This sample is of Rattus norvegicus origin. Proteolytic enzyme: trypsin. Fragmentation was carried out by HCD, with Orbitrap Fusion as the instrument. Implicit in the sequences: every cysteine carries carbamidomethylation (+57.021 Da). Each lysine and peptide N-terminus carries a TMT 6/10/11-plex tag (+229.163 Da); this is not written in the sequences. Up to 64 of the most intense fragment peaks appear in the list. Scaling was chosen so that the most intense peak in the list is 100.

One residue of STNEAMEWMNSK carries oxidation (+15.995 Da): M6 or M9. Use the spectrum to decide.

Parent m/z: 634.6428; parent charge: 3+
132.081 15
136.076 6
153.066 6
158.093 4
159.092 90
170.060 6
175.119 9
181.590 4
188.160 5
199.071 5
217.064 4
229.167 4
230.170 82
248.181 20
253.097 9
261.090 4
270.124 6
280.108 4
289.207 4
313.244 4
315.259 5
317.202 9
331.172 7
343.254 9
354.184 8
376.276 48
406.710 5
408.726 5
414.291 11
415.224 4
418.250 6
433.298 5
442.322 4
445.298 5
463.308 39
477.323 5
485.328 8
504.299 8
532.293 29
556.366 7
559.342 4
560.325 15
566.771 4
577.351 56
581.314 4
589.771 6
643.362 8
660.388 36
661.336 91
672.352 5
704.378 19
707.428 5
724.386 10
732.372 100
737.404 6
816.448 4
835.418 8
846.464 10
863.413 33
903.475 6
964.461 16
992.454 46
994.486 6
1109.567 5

site: M9 | peptide: STNEAMEWM[+15.9949]NSK. Looking at y4 at 724.386, b6 at 863.413 and b7 at 992.454, the match is with M9, not with M6.

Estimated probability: 0.99
Ion assignments:
mz,ion
732.372,b5
661.336,b4
159.092,Imm-W
230.170,whole tag
577.351,y3
376.276,y1
992.454,b7
463.308,y2
660.388,y4-CH4SO
863.413,b6
532.293,b3
704.378,a5
964.461,a7
560.325,y3-NH3
846.464,y5-CH4SO
724.386,y4
317.202,b1
835.418,a6
504.299,a3
354.184,y4-NH3 2+
418.250,b2
445.298,y2-H2O
289.207,a1
559.342,y3-H2O
261.090,internal-ME